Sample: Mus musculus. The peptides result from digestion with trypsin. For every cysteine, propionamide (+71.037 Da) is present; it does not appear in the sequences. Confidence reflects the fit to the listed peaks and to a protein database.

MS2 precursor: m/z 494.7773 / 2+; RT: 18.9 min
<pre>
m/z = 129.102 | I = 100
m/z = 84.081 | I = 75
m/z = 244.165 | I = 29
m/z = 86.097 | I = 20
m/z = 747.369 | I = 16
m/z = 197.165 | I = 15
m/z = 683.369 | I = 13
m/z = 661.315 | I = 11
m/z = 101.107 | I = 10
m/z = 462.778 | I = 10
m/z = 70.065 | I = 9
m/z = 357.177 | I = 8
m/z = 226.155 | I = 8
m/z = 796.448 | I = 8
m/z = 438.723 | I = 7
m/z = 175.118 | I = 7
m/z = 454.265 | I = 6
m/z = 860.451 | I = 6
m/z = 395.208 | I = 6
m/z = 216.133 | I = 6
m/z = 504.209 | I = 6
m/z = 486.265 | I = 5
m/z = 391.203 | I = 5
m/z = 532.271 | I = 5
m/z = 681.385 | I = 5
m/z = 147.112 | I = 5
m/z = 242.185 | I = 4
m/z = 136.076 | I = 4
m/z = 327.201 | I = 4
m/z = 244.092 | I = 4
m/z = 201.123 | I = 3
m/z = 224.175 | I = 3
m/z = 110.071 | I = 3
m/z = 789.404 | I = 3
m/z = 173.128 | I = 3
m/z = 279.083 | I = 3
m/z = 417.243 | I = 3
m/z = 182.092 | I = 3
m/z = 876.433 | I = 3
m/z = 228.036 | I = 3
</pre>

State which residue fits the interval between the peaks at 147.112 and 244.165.
Between the peaks lies a gap of 97.053, matching proline (P), for which the residue mass is 97.053.

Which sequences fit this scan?
1. KINELM(+15.99)PK | secure

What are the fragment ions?
imm. P at 70.07, imm. K-NH3 at 84.08, imm. L/I at 86.10, a1 at 101.11, y1-H2O at 129.10, y1 at 147.11, b2-H2O at 224.18, y2-H2O at 226.16, b2 at 242.19, y2 at 244.17, y3-CH4SO at 327.20, internal-INE at 357.18, y3 at 391.20, parent-CH4SO^2 at 462.78, parent-NH3^2 at 486.27, internal-NELM(+15.99) at 504.21, y6-CH4SO at 683.37, y6 at 747.37, y7 at 860.45

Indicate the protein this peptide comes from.
Mesencephalic astrocyte-derived neurotrophic factor (Manf, Q9CXI5), residues 160 to 167.

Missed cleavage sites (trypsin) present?
1 missed, following K1.